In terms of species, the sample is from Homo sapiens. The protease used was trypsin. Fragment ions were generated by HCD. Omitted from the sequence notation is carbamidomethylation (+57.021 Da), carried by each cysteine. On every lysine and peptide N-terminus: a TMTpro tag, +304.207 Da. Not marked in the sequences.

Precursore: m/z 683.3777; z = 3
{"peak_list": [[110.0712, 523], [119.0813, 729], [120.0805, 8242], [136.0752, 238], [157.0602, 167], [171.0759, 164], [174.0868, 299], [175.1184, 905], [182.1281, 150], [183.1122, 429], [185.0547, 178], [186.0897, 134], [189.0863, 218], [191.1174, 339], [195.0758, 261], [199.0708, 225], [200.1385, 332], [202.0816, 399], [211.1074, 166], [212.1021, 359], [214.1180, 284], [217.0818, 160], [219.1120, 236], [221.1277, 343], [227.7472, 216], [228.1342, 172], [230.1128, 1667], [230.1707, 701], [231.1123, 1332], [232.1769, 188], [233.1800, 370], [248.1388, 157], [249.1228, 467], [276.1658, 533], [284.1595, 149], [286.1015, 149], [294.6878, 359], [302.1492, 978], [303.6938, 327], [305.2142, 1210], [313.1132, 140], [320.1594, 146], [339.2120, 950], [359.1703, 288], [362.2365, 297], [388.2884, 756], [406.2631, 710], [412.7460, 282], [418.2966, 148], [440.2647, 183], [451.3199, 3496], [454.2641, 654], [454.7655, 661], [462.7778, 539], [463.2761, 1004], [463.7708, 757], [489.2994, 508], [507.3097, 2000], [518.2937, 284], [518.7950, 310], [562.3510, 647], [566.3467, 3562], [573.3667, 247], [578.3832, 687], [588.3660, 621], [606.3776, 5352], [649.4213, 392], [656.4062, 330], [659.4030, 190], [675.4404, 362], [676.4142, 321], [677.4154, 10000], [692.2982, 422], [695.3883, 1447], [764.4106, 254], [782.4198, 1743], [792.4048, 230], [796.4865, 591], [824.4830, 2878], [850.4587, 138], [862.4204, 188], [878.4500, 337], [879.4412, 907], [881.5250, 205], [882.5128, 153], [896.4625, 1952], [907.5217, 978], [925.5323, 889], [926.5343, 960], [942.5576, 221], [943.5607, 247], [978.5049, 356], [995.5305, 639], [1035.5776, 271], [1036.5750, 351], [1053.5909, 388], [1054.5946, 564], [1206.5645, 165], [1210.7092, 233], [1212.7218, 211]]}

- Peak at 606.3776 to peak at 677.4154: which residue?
  The interval measures 71.0378 and matches alanine (A), residue mass 71.0371.

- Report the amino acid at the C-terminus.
  Lysine, i.e. K.

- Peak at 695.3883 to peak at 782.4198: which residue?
  Taking the difference yields 87.0315, in agreement with serine (S), residue mass 87.0320.

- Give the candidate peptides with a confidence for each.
  TTVAFTQVNSEDK, 99%

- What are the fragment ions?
  677.4154 b4+
120.0805 immonium F
606.3776 b3+
566.3467 y2+
451.3199 y1+
824.4830 b5+
507.3097 b2+
896.4625 y5+
782.4198 y4+
230.1128 internal TQ
695.3883 y3+
231.1123 internal FT-H2O
305.2142 intact tag
302.1492 internal AFT-H2O
907.5217 b6-H2O+
926.5343 b6+ 13C
879.4412 y5-NH3+
925.5323 b6+
406.2631 b1+
578.3832 a3+
995.5305 y6+
588.3660 b3-H2O+
796.4865 a5+
489.2994 b2-H2O+
249.1228 internal FT
202.0816 internal NS
649.4213 a4+
1053.5909 b7+
212.1021 internal TQ-H2O
978.5049 y6-NH3+
1036.5750 b7-H2O+ 13C
221.1277 internal FT-CO
191.1174 internal AF-CO
878.4500 y5-H2O+
200.1385 internal QV-CO
174.0868 internal NS-CO
214.1180 internal VN
1035.5776 b7-H2O+
764.4106 y4-H2O+
219.1120 internal AF
199.0708 internal SE-H2O
189.0863 internal SE-CO
659.4030 b4-H2O+
228.1342 internal QV
217.0818 internal SE
320.1594 internal AFT

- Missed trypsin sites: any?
  Missed sites: 0.